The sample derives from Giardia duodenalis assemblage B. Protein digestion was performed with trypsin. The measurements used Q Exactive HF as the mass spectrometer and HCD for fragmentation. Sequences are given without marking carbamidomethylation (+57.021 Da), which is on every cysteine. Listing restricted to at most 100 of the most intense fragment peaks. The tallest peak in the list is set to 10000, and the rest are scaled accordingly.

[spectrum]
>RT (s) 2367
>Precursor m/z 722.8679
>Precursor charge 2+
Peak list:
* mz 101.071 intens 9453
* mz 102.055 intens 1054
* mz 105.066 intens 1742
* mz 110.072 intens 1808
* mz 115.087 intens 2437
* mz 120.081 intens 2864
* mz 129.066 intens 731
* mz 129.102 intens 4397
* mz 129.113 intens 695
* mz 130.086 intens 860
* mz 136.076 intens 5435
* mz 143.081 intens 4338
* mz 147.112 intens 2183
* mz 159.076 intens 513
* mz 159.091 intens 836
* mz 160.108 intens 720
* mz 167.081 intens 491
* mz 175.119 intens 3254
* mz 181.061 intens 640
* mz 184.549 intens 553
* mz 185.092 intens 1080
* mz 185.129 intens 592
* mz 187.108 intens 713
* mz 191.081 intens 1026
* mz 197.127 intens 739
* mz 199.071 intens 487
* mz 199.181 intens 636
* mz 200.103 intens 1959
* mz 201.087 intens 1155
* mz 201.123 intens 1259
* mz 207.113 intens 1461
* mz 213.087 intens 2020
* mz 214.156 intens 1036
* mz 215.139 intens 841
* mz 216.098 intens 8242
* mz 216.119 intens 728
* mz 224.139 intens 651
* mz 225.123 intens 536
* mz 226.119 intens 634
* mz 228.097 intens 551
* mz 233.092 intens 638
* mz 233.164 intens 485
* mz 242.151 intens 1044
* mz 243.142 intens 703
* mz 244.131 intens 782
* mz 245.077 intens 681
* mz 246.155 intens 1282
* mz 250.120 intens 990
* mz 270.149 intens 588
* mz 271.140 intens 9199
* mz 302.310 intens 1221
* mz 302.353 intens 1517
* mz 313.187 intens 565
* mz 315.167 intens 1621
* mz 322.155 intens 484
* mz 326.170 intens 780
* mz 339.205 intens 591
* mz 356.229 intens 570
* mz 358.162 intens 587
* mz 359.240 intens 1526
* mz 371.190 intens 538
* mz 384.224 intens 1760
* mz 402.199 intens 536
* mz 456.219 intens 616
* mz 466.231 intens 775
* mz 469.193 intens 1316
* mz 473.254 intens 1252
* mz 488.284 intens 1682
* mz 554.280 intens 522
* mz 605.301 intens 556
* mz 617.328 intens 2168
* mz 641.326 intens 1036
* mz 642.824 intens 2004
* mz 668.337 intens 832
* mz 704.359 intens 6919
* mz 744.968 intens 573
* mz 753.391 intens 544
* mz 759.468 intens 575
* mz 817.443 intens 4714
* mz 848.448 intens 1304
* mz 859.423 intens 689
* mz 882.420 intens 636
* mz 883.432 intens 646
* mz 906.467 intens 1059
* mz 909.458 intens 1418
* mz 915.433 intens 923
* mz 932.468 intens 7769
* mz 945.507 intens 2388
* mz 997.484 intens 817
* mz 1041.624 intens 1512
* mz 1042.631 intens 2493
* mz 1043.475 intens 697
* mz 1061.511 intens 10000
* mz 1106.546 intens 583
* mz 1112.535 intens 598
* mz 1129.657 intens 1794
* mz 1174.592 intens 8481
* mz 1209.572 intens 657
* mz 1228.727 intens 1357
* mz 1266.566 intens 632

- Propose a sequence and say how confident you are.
  AAQLEDLSEELAR (confidence 0.99)

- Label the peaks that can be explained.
  Imm-Q = 101.071, Imm-E = 102.055, a2 = 115.087, Imm-R = 129.113, b2 = 143.081, y1 = 175.119, int LA = 185.129, int AQ = 200.103, int LS = 201.123, int QL-CO = 214.156, int QL = 242.151, a3 = 243.142, int ED = 245.077, y2 = 246.155, b3 = 271.140, int AQL = 313.187, a4 = 356.229, int LED = 358.162, y3 = 359.240, int QLE = 371.190, b4 = 384.224, y4 = 488.284, y5 = 617.328, y11-H2O 2+ = 642.824, y6 = 704.359, y7 = 817.443, y8-NH3 = 915.433, y8 = 932.468, y9 = 1061.511, y10 = 1174.592